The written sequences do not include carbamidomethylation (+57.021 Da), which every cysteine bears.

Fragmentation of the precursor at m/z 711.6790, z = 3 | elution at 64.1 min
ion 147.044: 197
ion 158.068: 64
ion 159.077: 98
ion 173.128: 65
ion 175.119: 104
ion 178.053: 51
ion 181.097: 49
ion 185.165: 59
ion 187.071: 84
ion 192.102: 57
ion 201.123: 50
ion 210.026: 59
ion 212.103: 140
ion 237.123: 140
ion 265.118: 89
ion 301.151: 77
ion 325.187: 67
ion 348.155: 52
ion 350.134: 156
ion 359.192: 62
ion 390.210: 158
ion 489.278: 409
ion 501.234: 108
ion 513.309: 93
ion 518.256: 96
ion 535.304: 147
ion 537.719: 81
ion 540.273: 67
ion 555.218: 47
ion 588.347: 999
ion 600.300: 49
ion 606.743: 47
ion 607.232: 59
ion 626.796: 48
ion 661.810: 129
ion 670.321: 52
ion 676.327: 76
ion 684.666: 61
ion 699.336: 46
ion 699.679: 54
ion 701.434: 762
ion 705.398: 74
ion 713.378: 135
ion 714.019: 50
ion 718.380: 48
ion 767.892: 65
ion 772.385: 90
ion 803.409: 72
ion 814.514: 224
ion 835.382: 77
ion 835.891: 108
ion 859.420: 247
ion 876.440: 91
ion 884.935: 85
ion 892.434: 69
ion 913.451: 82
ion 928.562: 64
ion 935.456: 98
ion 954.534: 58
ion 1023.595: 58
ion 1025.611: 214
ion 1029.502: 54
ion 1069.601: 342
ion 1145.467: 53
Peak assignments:
- y1, 175.119
- int PN, 212.103
- a2, 237.123
- b2, 265.118
- int PNI, 325.187
- b3-H2O, 348.155
- y3, 390.210
- y4, 489.278
- y9++, 513.309
- y5, 588.347
- y6, 701.434
- y7, 814.514
- y8, 928.562
- y9, 1025.611
Best hit: YTTYAIVAGDPNIIVVNTR and an iron(III) ion in place of three protons (+52.911 Da), position not fixed by the fragments
Estimated confidence: 0.90
Other contenders: none found

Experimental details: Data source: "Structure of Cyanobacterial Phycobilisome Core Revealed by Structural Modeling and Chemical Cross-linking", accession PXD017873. The material is from Synechocystis sp. PCC 6803 substr. GT-S. Sample conditions: treatment: BS3 chemical cross-linking. The peptides come from proteins digested with trypsin. Data were collected on Q Exactive HF.